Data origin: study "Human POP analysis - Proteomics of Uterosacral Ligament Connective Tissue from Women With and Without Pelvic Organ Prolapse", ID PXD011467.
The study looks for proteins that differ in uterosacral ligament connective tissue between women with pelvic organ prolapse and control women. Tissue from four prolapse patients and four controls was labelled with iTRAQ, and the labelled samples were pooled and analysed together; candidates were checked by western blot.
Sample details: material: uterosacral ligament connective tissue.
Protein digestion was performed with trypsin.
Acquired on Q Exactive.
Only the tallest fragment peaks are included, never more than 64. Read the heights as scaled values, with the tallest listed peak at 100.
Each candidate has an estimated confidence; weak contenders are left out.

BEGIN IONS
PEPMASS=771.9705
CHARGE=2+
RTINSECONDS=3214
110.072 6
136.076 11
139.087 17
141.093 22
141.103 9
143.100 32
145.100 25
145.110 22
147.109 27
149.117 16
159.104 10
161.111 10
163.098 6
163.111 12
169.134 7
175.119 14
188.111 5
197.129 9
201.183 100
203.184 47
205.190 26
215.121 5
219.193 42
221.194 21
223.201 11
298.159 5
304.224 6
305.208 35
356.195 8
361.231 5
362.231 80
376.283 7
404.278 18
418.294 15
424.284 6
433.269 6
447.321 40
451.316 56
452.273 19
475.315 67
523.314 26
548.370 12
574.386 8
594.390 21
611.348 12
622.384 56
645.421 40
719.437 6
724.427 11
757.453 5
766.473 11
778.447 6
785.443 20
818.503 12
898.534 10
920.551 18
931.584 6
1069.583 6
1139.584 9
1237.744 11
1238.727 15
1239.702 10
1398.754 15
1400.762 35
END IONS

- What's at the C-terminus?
  Lysine, i.e. K.

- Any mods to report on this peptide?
  Yes, report an iTRAQ 8-plex tag on the N-terminus and an iTRAQ 8-plex tag on K8.

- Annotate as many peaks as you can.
  136.076: imm. Y, 305.208: intact tag, 424.284: a(1), 451.316: y(1), 452.273: b(1), 523.314: b(2), 548.370: y(2), 594.390: a(3), 622.384: b(3), 645.421: y(3), 757.453: a(4), 785.443: b(4), 898.534: b(5)

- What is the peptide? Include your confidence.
  1) [iTRAQ8plex]-FAVYLPPK[iTRAQ8plex], probable, 90%
Probably mixed in: [iTRAQ8plex]-GIFPVLC[Carbamidomethyl]K[iTRAQ8plex], 2+, precursor 771.47. Ions: 475.315: b(2), 611.348: y(2), 719.437: b(4), 724.427: y(3), 818.503: b(5), 920.551: y(5), 931.584: b(6)